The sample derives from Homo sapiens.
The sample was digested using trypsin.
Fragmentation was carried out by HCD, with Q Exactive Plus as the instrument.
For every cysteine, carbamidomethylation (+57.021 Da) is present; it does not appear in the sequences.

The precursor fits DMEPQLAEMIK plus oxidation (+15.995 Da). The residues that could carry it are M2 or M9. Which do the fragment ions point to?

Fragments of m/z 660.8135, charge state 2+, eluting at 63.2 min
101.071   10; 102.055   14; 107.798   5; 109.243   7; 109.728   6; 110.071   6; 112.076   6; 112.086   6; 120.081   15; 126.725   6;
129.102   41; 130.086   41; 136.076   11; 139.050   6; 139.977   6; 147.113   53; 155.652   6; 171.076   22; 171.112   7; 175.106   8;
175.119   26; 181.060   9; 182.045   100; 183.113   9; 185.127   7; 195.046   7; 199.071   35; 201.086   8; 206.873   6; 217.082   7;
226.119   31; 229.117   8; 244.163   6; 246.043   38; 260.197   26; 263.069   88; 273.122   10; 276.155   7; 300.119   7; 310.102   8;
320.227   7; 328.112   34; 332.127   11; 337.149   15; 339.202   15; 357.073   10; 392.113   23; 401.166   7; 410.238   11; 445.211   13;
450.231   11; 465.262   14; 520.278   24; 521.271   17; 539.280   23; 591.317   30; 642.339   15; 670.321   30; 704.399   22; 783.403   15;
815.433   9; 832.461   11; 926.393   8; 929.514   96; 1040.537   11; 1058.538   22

The peptide is DM[+15.9949]EPQLAEMIK, with the modification on M2. b2 at 263.069, y5 at 591.317 and y8 at 929.514 can be explained by M2 but not by M9.

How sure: confident, 99%
Fragment annotation:
y8 929.514
b2 263.069
y1 147.113
y1-NH3 130.086
y1-H2O 129.102
b2-CH4SO 199.071
b3-CH4SO 328.112
internal PQLAEM 670.321
y5 591.317
y2 260.197
y4 520.278
internal PQLAE 539.280
b3 392.113
y9 1058.538
y6 704.399
y9-NH3²⁺ 521.271
internal PQL 339.202
y8²⁺ 465.262
immonium E 102.055
internal LAEM 445.211
y7 832.461
internal PQLA 410.238
y9-H2O 1040.537
internal AEM 332.127
immonium Q 101.071
y7-NH3 815.433